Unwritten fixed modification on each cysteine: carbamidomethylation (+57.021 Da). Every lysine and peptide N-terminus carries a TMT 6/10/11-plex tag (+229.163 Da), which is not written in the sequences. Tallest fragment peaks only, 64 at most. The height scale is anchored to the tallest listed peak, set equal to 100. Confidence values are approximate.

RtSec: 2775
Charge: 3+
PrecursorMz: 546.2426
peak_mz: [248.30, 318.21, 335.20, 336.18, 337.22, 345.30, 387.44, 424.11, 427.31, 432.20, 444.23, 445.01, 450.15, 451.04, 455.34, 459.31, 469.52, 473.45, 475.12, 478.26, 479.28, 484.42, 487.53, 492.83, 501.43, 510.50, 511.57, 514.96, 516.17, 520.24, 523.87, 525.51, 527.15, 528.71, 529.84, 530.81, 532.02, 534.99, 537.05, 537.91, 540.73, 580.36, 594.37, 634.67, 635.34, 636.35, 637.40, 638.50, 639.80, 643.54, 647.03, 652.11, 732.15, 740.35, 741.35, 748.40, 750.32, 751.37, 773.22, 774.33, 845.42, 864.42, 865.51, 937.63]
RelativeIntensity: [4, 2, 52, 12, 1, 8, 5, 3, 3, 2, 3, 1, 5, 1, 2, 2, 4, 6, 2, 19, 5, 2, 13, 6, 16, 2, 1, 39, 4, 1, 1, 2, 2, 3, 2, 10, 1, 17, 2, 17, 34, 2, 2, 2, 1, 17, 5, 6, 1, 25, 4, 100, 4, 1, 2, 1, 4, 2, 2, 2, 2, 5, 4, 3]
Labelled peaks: y2 (335.20); y3 (450.15); y5^2 (387.44); y6^2 (444.23); y9^2 (647.03); b1 (345.30); b4 (750.32); b5 (864.42); b7^2 (594.37); b8^2 (652.11); y7^2 or b6^2 (501.43); y4 or b3 (636.35); y3 iso1 (451.04); b4 iso1 (751.37)
Call: DQYNNHWDCR
Probability correct: 99%
Mods: only the fixed ones | Chemical formula: C66[13C]4H98N21[15N]O22S | Theoretical neutral mass: 1635.7051 Da | Error: +0.5 ppm | Share of listed intensity explained: 44% | Cleavages seen: 5 of 9 | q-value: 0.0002 | Observed mass: 1635.706 Da | Stretches of unproven order: Q2-N4, H6-W7, C9-R10

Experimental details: Species: Paratrimastix pyriformis. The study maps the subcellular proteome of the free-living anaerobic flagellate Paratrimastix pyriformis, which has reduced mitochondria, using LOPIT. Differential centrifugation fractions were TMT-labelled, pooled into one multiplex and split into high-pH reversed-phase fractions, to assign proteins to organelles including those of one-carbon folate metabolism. Sample details: material: cells; tmt channels: differential centrifugation subcellular fractions (LOPIT). Enzymatic digestion was performed using trypsin. Spectra were acquired by CID fragmentation; the instrument was Orbitrap Fusion. The fragment scans are low resolution (about ±0.5 m/z).